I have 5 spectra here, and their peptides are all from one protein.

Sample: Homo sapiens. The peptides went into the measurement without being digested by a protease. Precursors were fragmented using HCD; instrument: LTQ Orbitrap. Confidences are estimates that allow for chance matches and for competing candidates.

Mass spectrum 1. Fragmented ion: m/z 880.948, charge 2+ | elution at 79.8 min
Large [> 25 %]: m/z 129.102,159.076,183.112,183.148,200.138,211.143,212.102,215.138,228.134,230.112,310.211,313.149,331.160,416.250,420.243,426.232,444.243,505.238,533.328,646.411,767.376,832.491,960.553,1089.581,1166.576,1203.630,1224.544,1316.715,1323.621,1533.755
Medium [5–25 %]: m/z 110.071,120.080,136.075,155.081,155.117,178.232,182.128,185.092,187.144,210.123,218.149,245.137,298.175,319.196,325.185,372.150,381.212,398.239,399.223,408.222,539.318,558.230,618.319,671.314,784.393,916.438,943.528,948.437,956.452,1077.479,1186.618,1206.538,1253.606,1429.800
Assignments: y4 = 505.238 | y5 +L = 618.319 | y8 +NTD = 948.437 | y9 +E = 1077.479 | y10 +F = 1224.544 | y11 +V = 1323.621 | y13 +PI = 1533.755 | y13^2 = 767.376 | b2 +QV = 228.134 | b3 +P = 325.185 | y10-H2O = 1206.538 | b2-H2O = 210.123 | a2 = 200.138 | internal VPI = 310.211 | imm(H) = 110.071 | imm(F) = 120.080 | imm(Y) = 136.075
First choice: QVPIVFENTDLHSYV (confidence 99%)
Likely interfering peptide: TGATLINEQWLLTTAK (2+, m/z 880.48): b2 = 159.076 | y2 = 218.149 | b3 = 230.112 | y3 = 319.196 | b4 = 331.160 | y4 = 420.243 | b5 = 444.243 | y5 = 533.328 | y6 = 646.411 | y7 = 832.491 | y9 = 1089.581 | y10 = 1203.630 | y11 = 1316.715 | y12 = 1429.800

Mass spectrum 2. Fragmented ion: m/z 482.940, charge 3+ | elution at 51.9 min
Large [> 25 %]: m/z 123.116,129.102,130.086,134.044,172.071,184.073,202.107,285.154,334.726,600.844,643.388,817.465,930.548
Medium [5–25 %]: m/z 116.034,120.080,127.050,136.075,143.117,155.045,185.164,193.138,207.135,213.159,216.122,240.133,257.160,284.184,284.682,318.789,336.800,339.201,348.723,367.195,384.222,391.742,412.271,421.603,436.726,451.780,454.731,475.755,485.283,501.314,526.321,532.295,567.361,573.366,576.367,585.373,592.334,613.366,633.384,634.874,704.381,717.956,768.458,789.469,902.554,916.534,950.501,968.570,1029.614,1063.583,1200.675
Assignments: y1 +D = 134.044 | y8 = 950.501 | y8^2 = 475.755 | y9 +I = 1063.583 | y9^2 = 532.295 | b2 +GN = 172.071 | b3 +L = 285.154 | b4 +V = 384.222 | b11 = 1200.675 | b11^2 = 600.844 | y1-H2O = 116.034 | b2-NH3 = 155.045 | b4-NH3 = 367.195 | b11-NH3^2 = 592.334 | a3 = 257.160 | imm(F) = 120.080
First choice: GNLVIKQRFSGID (confidence 99%)

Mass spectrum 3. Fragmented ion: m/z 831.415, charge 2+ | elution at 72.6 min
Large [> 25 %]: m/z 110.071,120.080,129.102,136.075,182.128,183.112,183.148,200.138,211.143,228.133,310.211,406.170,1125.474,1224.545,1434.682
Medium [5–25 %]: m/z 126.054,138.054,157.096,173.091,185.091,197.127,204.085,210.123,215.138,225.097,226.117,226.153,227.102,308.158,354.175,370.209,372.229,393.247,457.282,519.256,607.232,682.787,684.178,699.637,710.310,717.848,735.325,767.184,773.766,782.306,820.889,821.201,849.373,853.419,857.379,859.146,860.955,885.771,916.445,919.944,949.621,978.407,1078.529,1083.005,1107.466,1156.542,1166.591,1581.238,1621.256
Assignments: y3 +HSY = 406.170 | y4 +L = 519.256 | y6 +TD = 735.325 | y7 +N = 849.373 | y8 +E = 978.407 | y9 +F = 1125.474 | y10 +V = 1224.545 | y12 +PI = 1434.682 | y12^2 = 717.848 | b2 +QV = 228.133 | y9-H2O = 1107.466 | b2-H2O = 210.123 | b3-NH3 = 308.158 | a2 = 200.138 | internal VPI = 310.211 | internal PIVF = 457.282 | imm(H) = 110.071 | imm(F) = 120.080 | imm(Y) = 136.075
First choice: QVPIVFENTDLHSY (confidence 99%)

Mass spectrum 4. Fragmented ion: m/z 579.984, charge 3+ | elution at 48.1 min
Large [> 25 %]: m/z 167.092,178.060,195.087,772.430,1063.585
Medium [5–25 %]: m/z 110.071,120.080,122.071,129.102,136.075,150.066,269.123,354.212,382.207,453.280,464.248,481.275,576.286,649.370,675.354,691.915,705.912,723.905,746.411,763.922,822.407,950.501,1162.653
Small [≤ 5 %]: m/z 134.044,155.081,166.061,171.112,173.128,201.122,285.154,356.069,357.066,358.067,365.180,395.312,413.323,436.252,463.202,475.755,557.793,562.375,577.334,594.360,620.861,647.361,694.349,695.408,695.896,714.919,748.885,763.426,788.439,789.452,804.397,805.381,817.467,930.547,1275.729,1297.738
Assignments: y1 +D = 134.044 | y6 = 694.349 | y7 +Q = 822.407 | y8 +K = 950.501 | y8^2 = 475.755 | y9 +I = 1063.585 | y10 +V = 1162.653 | y11 +L = 1275.729 | y13^2 +GN = 723.905 | y14^2 +P = 772.430 | b2 +GH = 195.087 | b5 +PGN = 463.202 | b6 +L = 576.286 | b7 +V = 675.354 | b8 +I = 788.439 | b14^2 = 746.411 | y7-H2O = 804.397 | y7-NH3 = 805.381 | y14-H2O^2 = 763.426 | y14-NH3^2 = 763.922 | a2 = 167.092 | a7 = 647.361 | internal PG = 155.081 | internal GI = 171.112 | internal PGN = 269.123 | internal GNL = 285.154 | internal PGNL = 382.207 | internal PGNLV = 481.275 | internal PGNLVI = 594.360 | imm(H) = 110.071 | imm(F) = 120.080
First choice: GHPGNLVIKQRFSGID (confidence 99%)

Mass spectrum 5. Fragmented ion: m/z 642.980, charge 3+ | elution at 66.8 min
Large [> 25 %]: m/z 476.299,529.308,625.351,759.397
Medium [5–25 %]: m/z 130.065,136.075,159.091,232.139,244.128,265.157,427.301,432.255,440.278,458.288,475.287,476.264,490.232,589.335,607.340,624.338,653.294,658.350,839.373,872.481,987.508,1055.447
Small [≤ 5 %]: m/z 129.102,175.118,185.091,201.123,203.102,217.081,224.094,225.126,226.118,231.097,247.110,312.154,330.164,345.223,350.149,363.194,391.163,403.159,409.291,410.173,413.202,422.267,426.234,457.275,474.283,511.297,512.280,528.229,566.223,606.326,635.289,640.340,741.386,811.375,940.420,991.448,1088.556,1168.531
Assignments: y1 +R = 175.118 | y2 +G = 232.139 | y3 +I = 345.223 | y4 +S = 432.255 | y5 +P = 529.308 | y5^2 = 265.157 | y6 +E = 658.350 | y7 +T = 759.397 | y8 +I = 872.481 | y9 +D = 987.508 | y10 +T = 1088.556 | b2 +DK = 244.128 | b3 +M(+15.99) = 391.163 | b4 +V = 490.232 | b5 +Y = 653.294 | b6 +W = 839.373 | b7 +T = 940.420 | b8 +D = 1055.447 | b8^2 = 528.229 | b9 +I = 1168.531 | b10^2 +T = 635.289 | y5-H2O = 511.297 | y5-NH3 = 512.280 | y6-H2O = 640.340 | y7-H2O = 741.386 | b2-H2O = 226.118 | b4-CH4SO = 426.234 | b8-CH4SO = 991.448 | a6 = 811.375 | internal PS = 185.091 | internal SI = 201.123 | internal TE-CO = 203.102 | internal TD = 217.081 | internal TE = 231.097 | internal M(+15.99)V = 247.110 | internal TDI-H2O = 312.154 | internal TDI = 330.164 | internal YW = 350.149 | internal WTD = 403.159 | internal M(+15.99)VY = 410.173 | internal YWTD = 566.223 | imm(Y) = 136.075 | imm(W) = 159.091
First choice: DKM(+15.99)VYWTDITEPSIGR (confidence 99%)

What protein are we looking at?
Nidogen-1 (NID1, P14543).

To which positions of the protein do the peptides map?
QVPIVFENTDLHSY (448-461), QVPIVFENTDLHSYV (448-462), GHPGNLVIKQRFSGID (526-541), GNLVIKQRFSGID (529-541), DKMVYWTDITEPSIGR (989-1004).

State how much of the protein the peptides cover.
Together they cover 47 out of 1247 residues (4%).